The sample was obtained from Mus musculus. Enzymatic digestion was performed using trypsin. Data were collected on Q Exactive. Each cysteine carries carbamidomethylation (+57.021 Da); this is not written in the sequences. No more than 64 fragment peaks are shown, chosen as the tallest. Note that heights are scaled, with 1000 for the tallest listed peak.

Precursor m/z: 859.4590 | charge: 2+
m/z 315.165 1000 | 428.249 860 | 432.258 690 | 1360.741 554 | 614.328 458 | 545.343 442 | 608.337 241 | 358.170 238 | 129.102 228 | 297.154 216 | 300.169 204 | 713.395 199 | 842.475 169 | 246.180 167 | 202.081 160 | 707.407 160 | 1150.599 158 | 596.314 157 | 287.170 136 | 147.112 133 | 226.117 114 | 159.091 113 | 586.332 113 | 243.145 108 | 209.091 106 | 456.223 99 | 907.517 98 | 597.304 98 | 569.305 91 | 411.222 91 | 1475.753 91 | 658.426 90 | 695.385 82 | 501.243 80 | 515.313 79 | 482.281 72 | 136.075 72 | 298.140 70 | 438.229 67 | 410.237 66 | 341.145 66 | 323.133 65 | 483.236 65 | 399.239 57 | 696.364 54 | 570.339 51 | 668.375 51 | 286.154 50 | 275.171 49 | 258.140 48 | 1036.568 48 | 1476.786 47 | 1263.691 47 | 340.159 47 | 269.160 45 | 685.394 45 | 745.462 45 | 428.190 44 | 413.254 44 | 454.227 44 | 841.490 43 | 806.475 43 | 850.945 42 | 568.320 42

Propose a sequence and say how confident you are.
NKDPLNETVVGLYQK (0.99)

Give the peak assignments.
129.102 is y1-H2O, 136.075 is Y immonium, 147.112 is y1, 226.117 is b2-NH3, 243.145 is b2, 258.140 is y2-NH3, 275.171 is y2, 340.159 is b3-H2O, 341.145 is b3-NH3, 358.170 is b3, 438.229 is y3, 454.227 is internal PLNE, 608.337 is y5, 707.407 is y6, 806.475 is y7, 850.945 is p-NH3²⁺, 907.517 is y8, 1036.568 is y9, 1150.599 is y10, 1263.691 is y11, 1360.741 is y12, 1475.753 is y13

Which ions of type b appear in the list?
b2 and b3.

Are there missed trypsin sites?
Missed cleavages: 1; C-terminal to K2.